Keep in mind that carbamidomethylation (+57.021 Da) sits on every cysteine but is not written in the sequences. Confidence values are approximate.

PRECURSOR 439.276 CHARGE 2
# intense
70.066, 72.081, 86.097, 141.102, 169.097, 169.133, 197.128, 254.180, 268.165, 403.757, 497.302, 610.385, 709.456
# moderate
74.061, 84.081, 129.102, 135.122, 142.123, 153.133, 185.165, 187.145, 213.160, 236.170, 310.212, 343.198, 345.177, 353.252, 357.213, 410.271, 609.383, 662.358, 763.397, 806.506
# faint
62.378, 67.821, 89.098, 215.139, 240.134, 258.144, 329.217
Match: APVISGVTK[Label:13C(6)]
Probability correct: 0.99
Modified residues: a heavy SILAC label on K9
Molecular formula: C33[13C]6H70N10O12
Backbone bonds with an ion: 8 of 8
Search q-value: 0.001
Source protein: Tubulin polymerization-promoting protein (Tppp, Q7TQD2)
Protein positions: 147-155
Protein's organism: Mus musculus
Stretches of unproven order: none
Annotation: 70.066 P immonium | 403.757 y8++ | 610.385 y6 | 141.102 a2 | 86.097 L/I immonium | 169.097 b2 | 709.456 y7 | 497.302 y5 | 197.128 y4-NH3++ | 72.081 V immonium | 254.180 y2 | 268.165 b3 | 410.271 y4 | 153.133 y1 | 135.122 y1-H2O | 185.165 int VI-CO | 806.506 y8 | 310.212 int PVI | 236.170 y2-H2O | 74.061 T immonium | 345.177 int SGVT | 357.213 int VISG | 353.252 y3 | 213.160 int VI | 240.134 int ISG-H2O | 258.144 int ISG

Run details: Derived from Mus musculus. Mice fed 13C6-lysine diet for 6-8 days; tissue fractionated, proteins detergent-extracted, SDS-PAGE, 16 gel slices in-gel trypsin digested; nanoLC C18 120 min gradient, Q Exactive Plus DDA HCD; SILAM turnover and label-free quantification in MaxQuant. Conditions of this sample: medium: heavy lysine (13C6-lysine) diet. The proteins underwent trypsin digestion. Fragmentation | HCD.